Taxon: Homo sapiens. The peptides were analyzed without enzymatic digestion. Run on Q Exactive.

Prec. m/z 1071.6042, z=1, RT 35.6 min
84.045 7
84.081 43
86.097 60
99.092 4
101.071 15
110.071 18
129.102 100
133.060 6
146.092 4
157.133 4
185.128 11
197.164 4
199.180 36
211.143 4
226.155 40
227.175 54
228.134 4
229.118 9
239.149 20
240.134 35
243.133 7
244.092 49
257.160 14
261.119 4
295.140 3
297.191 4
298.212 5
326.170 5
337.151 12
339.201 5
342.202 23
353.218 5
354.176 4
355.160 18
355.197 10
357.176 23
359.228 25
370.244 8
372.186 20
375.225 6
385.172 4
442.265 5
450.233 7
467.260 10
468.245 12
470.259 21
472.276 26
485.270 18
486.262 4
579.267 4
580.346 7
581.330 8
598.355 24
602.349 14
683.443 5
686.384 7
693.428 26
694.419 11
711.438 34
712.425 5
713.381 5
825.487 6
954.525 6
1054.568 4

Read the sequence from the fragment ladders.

Precursor: m/z 1071.6042; charge: 1+; neutral mass: 1070.597 Da.

Beginning at a proton (1.007), read the b ions from the N-terminus:
b2 227.175: +226.168 = maybe L/I + L/I
b3 342.202: +115.027 = D
b4 470.259: +128.057 = Q
b5 598.355: +128.096 = K
b6 711.438: +113.083 = L/I
b7 825.487: +114.049 = N
b8 954.525: +129.038 = E
Delta mass, final b ion to full peptide (MH+ minus water): 99.07 = V

The steps fix {226.168}DQKLNEV, where a mass stands for residues that they leave open. I and L are not distinguished.

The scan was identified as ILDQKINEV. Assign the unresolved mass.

IL accounts for the 226.168 gap (calc. 226.168).
Peptide mass: 1070.597 Da (calculated).

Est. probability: 0.99
Fragment ions:
602.349 → y5
227.175 → b2
342.202 → b3
470.259 → b4
598.355 → b5
711.438 → b6
825.487 → b7
954.525 → b8
229.118 → y2-H2O
713.381 → y6-NH3
580.346 → b5-H2O
581.330 → b5-NH3
693.428 → b6-H2O
694.419 → b6-NH3
199.180 → a2
442.265 → a4
683.443 → a6
1054.568 → precursor-NH3
357.176 → internal LDQ
370.244 → internal QKI
372.186 → internal DQK
485.270 → internal LDQK
84.045 → immonium E-H2O
84.081 → immonium K-NH3
86.097 → immonium L/I
101.071 → immonium Q